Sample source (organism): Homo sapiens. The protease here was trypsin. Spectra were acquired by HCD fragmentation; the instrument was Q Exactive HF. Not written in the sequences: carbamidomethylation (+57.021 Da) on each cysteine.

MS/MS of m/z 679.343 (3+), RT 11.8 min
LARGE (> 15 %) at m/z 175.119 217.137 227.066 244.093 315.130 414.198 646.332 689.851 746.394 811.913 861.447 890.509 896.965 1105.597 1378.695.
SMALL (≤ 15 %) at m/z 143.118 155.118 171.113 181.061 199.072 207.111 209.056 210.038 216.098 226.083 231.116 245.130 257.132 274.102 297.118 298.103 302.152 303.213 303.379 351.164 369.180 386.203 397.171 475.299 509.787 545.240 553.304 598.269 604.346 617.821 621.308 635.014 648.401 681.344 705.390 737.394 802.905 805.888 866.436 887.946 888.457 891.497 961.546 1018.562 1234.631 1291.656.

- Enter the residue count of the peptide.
  Its length is 20 residues.

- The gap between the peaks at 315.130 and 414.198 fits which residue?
  Subtraction gives 99.068, which matches the residue mass of valine (V) (99.068).

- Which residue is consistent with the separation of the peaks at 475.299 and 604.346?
  Difference 129.047, in line with glutamate (E) (residue mass 129.043).

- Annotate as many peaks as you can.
  143.118 [internal-AV-CO], 171.113 [internal-AV], 175.119 [y1], 216.098 [a2], 217.137 [internal-MI-CO], 226.083 [b2-H2O], 227.066 [b2-NH3], 231.116 [internal-VM], 244.093 [b2], 245.130 [internal-MI], 274.102 [internal-SGE], 297.118 [b3-H2O], 298.103 [b3-NH3], 302.152 [internal-AVM], 303.213 [y2], 315.130 [b3], 386.203 [a4], 397.171 [b4-NH3], 414.198 [b4], 475.299 [y4], 509.787 [y10(2+)], 545.240 [b5], 553.304 [y11(2+)], 604.346 [y5], 617.821 [y12(2+)], 646.332 [y13(2+)], 681.344 [y14-NH3(2+)], 689.851 [y14(2+)], 705.390 [y6], 737.394 [y15-H2O(2+)], 746.394 [y15(2+)], 802.905 [y16-H2O(2+)], 811.913 [y16(2+)], 861.447 [y17(2+)], 888.457 [y18-NH3(2+)], 890.509 [y8], 896.965 [y18(2+)], 961.546 [y9], 1018.562 [y10], 1105.597 [y11], 1234.631 [y12], 1291.656 [y13], 1378.695 [y14]

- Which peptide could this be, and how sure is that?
  DQAVMISGESGAGKTEATKR (99%)

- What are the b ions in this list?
  b2, b3, b4 and b5.

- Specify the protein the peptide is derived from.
  Unconventional myosin-Ic (MYO1C, O00159), residues 133 to 152.